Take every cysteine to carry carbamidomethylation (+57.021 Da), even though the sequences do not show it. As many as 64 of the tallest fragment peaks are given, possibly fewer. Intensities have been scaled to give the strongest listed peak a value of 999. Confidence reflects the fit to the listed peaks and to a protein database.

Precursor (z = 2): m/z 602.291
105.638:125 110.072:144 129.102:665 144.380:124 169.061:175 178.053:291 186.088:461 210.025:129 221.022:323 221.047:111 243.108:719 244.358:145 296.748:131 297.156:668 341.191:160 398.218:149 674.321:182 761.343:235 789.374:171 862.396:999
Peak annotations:
m/z 341.191: y3
m/z 398.218: y4
m/z 674.321: y6
m/z 761.343: y7
m/z 862.396: y8
m/z 186.088: b2
m/z 243.108: b3
m/z 129.102: y1-H2O
m/z 169.061: b2-NH3
m/z 110.072: imm. H
Plausible peptides:
1. ANGVTSFEGHGK 0.99
Mods: none; Chemical formula: C51H78N16O18; Calculated monoisotopic mass: 1202.5680 Da; Matched intensity: 64%; Backbone bonds with an ion: 7 of 11; Observed mass: 1202.567 Da

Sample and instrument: The protease used was trypsin. Run on Orbitrap Fusion. Fragments with a clear isotope pattern were recalculated as singly charged ions.